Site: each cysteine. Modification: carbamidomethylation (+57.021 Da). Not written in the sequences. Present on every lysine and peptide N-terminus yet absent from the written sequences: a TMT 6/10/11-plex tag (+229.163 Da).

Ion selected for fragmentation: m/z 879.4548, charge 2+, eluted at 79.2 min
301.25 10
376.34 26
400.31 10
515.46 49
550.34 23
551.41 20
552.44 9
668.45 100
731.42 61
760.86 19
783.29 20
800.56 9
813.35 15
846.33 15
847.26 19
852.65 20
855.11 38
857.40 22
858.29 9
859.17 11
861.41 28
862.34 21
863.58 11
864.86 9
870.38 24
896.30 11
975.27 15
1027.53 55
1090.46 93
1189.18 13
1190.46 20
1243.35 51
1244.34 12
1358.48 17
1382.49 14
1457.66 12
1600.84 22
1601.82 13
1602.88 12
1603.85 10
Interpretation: AVDTDMIDYEK (prob. 99%)
Calculated monoisotopic mass: 1756.8959 Da; Precursor mass error: -0.5 ppm; Share of listed intensity explained: 60%; Bond coverage: 8 of 10; Protein match: Nucleoside diphosphate phosphatase ENTPD5 (ENTPD5, O75356); Position in protein: 336-346; Protein's organism: Homo sapiens; Precursor neutral mass: 1756.895 Da
Peak assignments: 301.25 [b1+] | 376.34 [y1+] | 400.31 [b2+] | 515.46 [b3+] | 668.45 [y3+] | 731.42 [b5+] | 783.29 [y4+] | 870.38 [precursor-H2O++] | 896.30 [y5+] | 975.27 [b7+] | 1027.53 [y6+] | 1090.46 [b8+] | 1243.35 [y8+] | 1244.34 [y8+ isotope] | 1358.48 [y9+] | 1382.49 [b10+] | 1457.66 [y10+]

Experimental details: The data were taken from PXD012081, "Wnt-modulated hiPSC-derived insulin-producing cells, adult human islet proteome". The sample comes from Homo sapiens. Recorded for this sample: run type: fraction series; material: hiPSC-derived pancreatic endocrine cells and adult pancreatic islets (mixed in TMT pool); extract: basic pH reversed-phase peptide fraction. The proteins had been digested by trypsin. These are CID spectra acquired on Orbitrap Fusion. The fragment scans are low resolution (about ±0.5 m/z).